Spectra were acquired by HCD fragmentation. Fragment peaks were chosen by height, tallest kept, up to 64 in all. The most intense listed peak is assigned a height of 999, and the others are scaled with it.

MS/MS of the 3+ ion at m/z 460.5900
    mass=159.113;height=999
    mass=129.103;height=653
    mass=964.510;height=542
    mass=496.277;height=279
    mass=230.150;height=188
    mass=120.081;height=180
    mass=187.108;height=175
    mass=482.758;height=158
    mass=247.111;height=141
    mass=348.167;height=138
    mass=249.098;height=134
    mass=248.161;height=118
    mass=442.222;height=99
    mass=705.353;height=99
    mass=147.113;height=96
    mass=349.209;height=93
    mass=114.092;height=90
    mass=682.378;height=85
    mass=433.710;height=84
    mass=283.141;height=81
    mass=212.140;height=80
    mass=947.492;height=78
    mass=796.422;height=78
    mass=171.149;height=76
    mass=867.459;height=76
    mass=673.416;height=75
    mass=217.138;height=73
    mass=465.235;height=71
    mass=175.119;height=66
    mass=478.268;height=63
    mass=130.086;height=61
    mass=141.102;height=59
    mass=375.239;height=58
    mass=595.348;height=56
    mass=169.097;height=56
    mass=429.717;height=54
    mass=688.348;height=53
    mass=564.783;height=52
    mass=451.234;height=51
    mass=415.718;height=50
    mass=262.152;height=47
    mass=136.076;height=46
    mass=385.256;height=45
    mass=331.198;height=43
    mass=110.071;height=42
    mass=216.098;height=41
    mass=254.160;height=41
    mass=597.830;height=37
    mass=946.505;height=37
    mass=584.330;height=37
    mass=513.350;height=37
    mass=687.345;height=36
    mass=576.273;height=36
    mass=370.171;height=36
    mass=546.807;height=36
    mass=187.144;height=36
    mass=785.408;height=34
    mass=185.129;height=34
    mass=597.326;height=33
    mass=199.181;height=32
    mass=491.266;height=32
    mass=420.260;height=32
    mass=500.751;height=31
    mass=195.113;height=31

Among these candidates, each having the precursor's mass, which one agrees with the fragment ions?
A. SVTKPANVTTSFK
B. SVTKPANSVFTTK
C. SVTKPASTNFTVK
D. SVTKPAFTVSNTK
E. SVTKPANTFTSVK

Candidate B. Matching the b and y ions to the spectrum gives 10 for A, 14 for B, 9 for C, 10 for D and 11 for E.

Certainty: 99%
Marked peaks: {"120.08": "Imm-F", "129.10": "y1-H2O+", "130.09": "y1-NH3+", "147.11": "y1+", "159.11": "a2+", "169.10": "b2-H2O+", "187.11": "b2+", "230.15": "y2-H2O+", "248.16": "y2+", "283.14": "internal PAN", "331.20": "y3-H2O+", "349.21": "y3+", "370.17": "internal PANS", "478.27": "y4-H2O+", "482.76": "y9++", "496.28": "y4+", "546.81": "y10++", "595.35": "y5+", "597.33": "y11++", "597.83": "y11++ isotope", "682.38": "y6+", "785.41": "b8+", "796.42": "y7+", "867.46": "y8+", "946.51": "y9-H2O+", "947.49": "y9-NH3+", "964.51": "y9+"}